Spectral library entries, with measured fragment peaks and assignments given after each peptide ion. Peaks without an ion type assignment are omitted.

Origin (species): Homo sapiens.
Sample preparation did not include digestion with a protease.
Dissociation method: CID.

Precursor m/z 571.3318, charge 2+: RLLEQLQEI
243.134 <15%> = y2-H2O
261.145 <5%> = y2
371.191 <7%> = y3-H2O
372.177 <3%> = y3-NH3
383.277 <7%> = b3
389.202 <6%> = y3
441.264 <5%> = b7++
496.778 <7%> = b8-H2O++
497.277 <9%> = b8-NH3++
502.288 <3%> = y4
505.785 <100%> = b8++
512.318 <9%> = b4
630.344 <4%> = y5
640.378 <14%> = b5
753.462 <24%> = b6
759.392 <4%> = y6
881.520 <54%> = b7
1010.562 <16%> = b8
Posterior probability: 99%